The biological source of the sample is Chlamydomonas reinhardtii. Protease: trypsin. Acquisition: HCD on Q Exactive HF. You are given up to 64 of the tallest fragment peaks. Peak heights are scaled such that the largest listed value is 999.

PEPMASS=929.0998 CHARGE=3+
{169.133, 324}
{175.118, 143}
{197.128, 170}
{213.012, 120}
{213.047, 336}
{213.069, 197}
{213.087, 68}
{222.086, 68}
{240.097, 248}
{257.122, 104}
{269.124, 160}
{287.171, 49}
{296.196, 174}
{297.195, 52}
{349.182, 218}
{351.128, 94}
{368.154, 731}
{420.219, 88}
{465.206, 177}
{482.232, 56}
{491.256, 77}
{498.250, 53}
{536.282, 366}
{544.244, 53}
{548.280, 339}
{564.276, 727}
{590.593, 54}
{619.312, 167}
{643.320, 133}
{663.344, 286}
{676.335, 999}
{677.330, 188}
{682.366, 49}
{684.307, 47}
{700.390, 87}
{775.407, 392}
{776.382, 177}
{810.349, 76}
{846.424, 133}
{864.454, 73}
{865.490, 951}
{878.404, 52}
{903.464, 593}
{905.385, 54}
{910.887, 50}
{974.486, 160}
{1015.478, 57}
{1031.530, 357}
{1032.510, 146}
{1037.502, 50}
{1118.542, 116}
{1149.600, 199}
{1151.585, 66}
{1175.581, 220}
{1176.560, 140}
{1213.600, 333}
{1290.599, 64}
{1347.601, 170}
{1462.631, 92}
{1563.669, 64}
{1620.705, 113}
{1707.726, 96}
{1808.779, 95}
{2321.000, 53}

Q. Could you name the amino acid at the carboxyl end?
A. Arginine, written R.

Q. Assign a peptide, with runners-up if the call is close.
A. (-17.03)-QQQPVVSAGVTSGTDGDGSGAGAVGAGAASSR, confident, 99%

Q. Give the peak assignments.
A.
| m/z | ion |
|---|---|
| 676.34 | y8 |
| 368.15 | b3 |
| 564.28 | b5 |
| 903.46 | y11 |
| 775.41 | y9 |
| 536.28 | a5 |
| 1031.53 | y13 |
| 548.28 | y6 |
| 169.13 | int PV-CO |
| 663.34 | b6 |
| 240.10 | b2 |
| 1175.58 | y15 |
| 349.18 | y3 |
| 465.21 | b4 |
| 296.20 | int PVV |
| 197.13 | int PV |
| 1347.60 | y17 |
| 619.31 | y7 |
| 974.49 | y12 |
| 175.12 | y1 |
| 1118.54 | y14 |
| 1620.71 | y20 |
| 257.12 | int QQ |
| 1707.73 | y21 |
| 1808.78 | y22 |
| 351.13 | b3-NH3 |
| 1462.63 | y18 |
| 420.22 | y4 |
| 491.26 | y5 |
| 222.09 | b2-H2O |
| 1563.67 | y19 |
| 1290.60 | y16 |

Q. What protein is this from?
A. HMA domain-containing protein (CHLRE_10g424775v5, A0A2K3D9E7), residues 1064 to 1095.